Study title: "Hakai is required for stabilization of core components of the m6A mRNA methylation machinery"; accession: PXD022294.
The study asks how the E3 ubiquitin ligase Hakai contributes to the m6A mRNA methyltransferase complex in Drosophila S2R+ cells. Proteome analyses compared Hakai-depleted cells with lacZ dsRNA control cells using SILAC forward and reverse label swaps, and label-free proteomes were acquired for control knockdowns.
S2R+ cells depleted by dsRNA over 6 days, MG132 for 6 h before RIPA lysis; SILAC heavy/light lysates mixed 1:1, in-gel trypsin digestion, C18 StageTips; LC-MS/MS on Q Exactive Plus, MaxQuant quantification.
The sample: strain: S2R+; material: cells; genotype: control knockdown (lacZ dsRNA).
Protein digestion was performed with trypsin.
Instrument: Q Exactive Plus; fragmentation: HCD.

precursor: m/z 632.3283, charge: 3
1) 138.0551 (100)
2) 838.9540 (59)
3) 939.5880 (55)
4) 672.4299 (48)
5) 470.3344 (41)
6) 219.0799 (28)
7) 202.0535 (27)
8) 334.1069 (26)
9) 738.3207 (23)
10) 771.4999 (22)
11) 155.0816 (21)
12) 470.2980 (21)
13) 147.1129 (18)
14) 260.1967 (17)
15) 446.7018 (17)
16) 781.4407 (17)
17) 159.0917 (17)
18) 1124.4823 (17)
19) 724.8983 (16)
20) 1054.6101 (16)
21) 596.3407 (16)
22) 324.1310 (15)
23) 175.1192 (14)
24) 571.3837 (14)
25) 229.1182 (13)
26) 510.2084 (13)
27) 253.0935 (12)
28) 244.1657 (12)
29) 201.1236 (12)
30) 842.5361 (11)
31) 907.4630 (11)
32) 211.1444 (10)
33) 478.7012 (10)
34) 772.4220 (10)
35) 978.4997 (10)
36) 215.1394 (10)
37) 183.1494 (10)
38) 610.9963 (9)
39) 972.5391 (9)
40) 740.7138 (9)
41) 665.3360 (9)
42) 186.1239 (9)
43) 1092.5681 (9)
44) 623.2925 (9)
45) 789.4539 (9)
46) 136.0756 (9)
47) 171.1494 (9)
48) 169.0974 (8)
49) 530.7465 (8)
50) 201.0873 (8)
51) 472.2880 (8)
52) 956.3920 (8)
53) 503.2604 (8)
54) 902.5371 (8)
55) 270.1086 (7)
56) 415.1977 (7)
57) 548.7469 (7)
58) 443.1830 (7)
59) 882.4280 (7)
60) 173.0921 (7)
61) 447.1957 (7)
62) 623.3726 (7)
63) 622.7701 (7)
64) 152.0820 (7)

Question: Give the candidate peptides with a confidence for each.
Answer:
#1 AM(+15.99)DLWAHDPAVTTPILK: 99%

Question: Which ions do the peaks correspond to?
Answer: y1 at 147.1129; b2-CH4SO at 155.0816; imm W at 159.0917; int(PA) at 169.0974; int(PI-CO) at 183.1494; int(VT) at 201.1236; int(PI) at 211.1444; b2 at 219.0799; int(DL) at 229.1182; int(HD) at 253.0935; y2 at 260.1967; b3-CH4SO at 270.1086; int(AHD) at 324.1310; b3 at 334.1069; int(DLW) at 415.1977; b4 at 447.1957; y9++ at 470.2980; y4 at 470.3344; b8++ at 478.7012; int(WAHD) at 510.2084; y5 at 571.3837; y11++ at 596.3407; p-CH4SO+++ at 610.9963; y6 at 672.4299; y13++ at 724.8983; y7 at 771.4999; y14++ at 781.4407; y15++ at 838.9540; y8 at 842.5361; y9 at 939.5880; b8 at 956.3920; y10 at 1054.6101; b10 at 1124.4823